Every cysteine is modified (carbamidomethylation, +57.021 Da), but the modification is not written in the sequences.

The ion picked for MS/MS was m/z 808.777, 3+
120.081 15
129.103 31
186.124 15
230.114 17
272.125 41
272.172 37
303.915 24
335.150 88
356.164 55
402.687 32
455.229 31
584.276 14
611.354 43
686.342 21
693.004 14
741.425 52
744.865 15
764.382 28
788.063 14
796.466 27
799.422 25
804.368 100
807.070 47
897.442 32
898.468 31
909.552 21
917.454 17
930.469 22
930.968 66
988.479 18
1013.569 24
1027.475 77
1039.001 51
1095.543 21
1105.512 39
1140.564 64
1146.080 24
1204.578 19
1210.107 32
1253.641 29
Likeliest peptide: SDPVEEAIKFAQTVIGKPIEPR - 60%
Peaks accounted for: imm F (120.08), a3 (272.13), y2 (272.17), y5 (611.35), y20^3 (741.43), y7 (796.47), y8 (909.55), y18^2 (1013.57)

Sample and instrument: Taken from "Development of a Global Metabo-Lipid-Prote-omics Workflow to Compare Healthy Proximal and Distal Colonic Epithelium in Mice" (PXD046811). Sample organism: Mus musculus. MTBE/MeOH/NH4Cl extraction; protein pellet lysed in urea, reduced, alkylated, trypsin digested, C18 desalted; nanoLC Q Exactive HF-X, DDA, positive mode. Experimental condition: genotype: wild type; health: healthy. Digestion: trypsin. These are HCD spectra acquired on Q Exactive HF-X.